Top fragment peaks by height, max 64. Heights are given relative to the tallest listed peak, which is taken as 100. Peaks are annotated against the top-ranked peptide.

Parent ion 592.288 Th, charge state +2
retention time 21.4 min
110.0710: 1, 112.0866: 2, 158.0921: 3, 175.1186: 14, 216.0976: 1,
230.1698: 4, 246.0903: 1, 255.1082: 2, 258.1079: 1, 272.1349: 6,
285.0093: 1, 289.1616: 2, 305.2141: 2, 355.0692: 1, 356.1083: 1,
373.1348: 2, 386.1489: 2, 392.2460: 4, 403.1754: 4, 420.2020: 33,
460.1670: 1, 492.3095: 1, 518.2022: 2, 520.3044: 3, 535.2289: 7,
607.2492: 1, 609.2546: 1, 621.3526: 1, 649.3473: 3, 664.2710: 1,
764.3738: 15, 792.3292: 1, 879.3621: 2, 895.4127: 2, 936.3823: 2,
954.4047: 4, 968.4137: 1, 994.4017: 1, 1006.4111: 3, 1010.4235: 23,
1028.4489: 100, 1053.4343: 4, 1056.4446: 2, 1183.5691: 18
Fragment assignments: {"175.1186": "y1 +R", "289.1616": "y2 +N", "420.2020": "y3 +M", "535.2289": "y4 +D", "664.2710": "y5 +E", "792.3292": "y6 +Q", "392.2460": "b1 +[+304.2071]-S", "520.3044": "b2 +Q", "649.3473": "b3 +E", "764.3738": "b4 +D", "895.4127": "b5 +M", "158.0921": "y1-NH3", "272.1349": "y2-NH3", "403.1754": "y3-NH3", "518.2022": "y4-NH3", "492.3095": "a2", "621.3526": "a3", "1183.5691": "prec", "373.1348": "int QED", "112.0866": "R-NH3 immonium", "305.2141": "intact tag"}
Proposed peptide: [+304.2071]-SQEDMNR
Assignment confidence: 99%
Runners-up: nothing close
Calculated mass: 1182.5624 Da
Explained intensity: 44%
Backbone bonds with an ion: 6 of 6
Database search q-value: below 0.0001
Species: Mus musculus
Observed mass: 1182.561 Da
Order taken from the database: none

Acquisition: The sample was sourced from Mus musculus. Experimental condition: material: chondrocytes; extract: total protein (unenriched); fraction: 09. The protein sample was treated with trypsin for digestion. Acquisition instrument: Orbitrap Fusion Lumos.